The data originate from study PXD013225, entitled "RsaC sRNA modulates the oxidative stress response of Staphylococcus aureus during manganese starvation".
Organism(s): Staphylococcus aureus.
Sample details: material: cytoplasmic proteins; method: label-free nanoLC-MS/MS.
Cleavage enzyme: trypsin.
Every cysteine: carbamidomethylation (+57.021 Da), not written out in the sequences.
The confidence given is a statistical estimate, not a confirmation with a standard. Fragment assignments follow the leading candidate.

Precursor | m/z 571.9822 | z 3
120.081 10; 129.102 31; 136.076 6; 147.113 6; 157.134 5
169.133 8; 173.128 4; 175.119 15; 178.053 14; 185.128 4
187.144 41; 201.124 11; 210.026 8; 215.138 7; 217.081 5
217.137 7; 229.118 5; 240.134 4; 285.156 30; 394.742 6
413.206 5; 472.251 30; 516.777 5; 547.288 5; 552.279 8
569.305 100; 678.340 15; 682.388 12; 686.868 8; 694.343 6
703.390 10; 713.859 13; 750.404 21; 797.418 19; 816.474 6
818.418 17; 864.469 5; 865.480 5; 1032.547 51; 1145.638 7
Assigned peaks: 175.12 = y1, 472.25 = y4, 569.31 = y5, 285.16 = y5++, 682.39 = y6, 797.42 = y7, 750.40 = y13++, 215.14 = b2, 703.39 = b6, 816.47 = b7, 1032.55 = b9, 516.78 = b9++, 1145.64 = b10, 552.28 = y5-NH3, 187.14 = a2, 201.12 = internal DI-CO, 217.08 = internal TD, 229.12 = internal DI, 120.08 = Imm-F
Candidate sequences:
* TLGRFQLTDIPPAER [very high]
Intensity explained: 68%
Backbone bonds with an ion: 8 of 14
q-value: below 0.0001
Precursor neutral mass: 1712.925 Da
Order not shown by the fragments: T1-L2, G3-Q6, P12-E14